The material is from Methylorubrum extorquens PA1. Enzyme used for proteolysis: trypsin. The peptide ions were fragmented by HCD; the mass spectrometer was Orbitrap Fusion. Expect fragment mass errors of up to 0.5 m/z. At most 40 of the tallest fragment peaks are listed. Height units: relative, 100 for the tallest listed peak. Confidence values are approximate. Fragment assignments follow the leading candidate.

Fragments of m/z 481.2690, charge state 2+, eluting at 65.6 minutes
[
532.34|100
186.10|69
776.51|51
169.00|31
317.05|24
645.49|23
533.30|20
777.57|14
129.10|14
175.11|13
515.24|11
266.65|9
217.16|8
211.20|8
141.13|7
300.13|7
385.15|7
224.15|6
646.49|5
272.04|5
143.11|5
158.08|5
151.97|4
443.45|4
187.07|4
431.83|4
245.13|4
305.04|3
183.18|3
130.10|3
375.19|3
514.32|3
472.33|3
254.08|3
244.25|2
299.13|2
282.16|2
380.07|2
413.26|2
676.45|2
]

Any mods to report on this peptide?
No modification to report.

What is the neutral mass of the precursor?
Result 960.523 Da; calc: (m/z − 1.00728) × 2.

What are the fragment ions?
532.34 [y4], 186.10 [b2], 776.51 [y6], 169.00 [b2-NH3], 317.05 [b3], 645.49 [y5], 533.30 [y4 13C], 777.57 [y6 13C], 175.11 [y1], 515.24 [y4-NH3], 266.65 [y4++], 300.13 [b3-NH3], 646.49 [y5 13C], 514.32 [y4-H2O], 472.33 [p-H2O++], 299.13 [b3-H2O], 413.26 [b4-NH3]

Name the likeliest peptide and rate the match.
1. GQMLPLFR: secure, 99%

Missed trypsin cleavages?
None present.

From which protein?
Uncharacterized protein (KEC54_11315, A0A2N9ATB1), residues 311 to 318; it is shared, with other genes numbering 1.

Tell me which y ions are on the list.
y1, y4, y5 and y6.

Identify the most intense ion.
Ion y4 is the peak at m/z 532.34: the last 4 residues (PLFR), charge 1+.